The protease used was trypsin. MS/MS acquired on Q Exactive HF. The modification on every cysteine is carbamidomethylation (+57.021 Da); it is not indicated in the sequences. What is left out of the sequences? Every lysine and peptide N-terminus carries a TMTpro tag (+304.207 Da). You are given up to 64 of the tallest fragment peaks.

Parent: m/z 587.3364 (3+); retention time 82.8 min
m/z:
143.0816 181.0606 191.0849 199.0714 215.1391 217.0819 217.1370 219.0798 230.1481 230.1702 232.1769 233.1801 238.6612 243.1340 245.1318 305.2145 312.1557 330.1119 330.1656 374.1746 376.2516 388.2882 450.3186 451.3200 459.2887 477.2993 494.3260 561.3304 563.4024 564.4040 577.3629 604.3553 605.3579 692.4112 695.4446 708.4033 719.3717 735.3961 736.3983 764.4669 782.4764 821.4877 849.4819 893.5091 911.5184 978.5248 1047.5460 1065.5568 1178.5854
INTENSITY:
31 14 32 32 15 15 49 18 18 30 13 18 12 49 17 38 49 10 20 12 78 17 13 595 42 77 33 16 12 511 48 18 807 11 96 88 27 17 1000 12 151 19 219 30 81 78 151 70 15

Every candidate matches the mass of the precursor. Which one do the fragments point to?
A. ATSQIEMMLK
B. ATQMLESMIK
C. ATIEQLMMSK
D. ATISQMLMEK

Pick B, ATQMLESMIK. A count of matched b and y ions gives 6 for A, 12 for B, 3 for C and 3 for D.

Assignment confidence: 0.99
Explained peaks:
- internal SM-CO, 191.08
- internal ES-H2O, 199.07
- internal LE-CO, 215.14
- internal ES, 217.08
- internal ML-CO, 217.14
- internal SM, 219.08
- internal LE, 243.13
- internal ML, 245.13
- intact tag, 305.21
- internal LES-H2O, 312.16
- internal LES, 330.17
- internal MLE, 374.17
- b1, 376.25
- y1, 451.32
- b2-H2O, 459.29
- b2, 477.30
- y2, 564.40
- a3, 577.36
- b3, 605.36
- y3, 695.44
- a4, 708.40
- b4-NH3, 719.37
- b4, 736.40
- y4-H2O, 764.47
- y4, 782.48
- a5, 821.49
- b5, 849.48
- y5-H2O, 893.51
- y5, 911.52
- b6, 978.52
- b7-H2O, 1047.55
- b7, 1065.56
- b8-H2O, 1178.59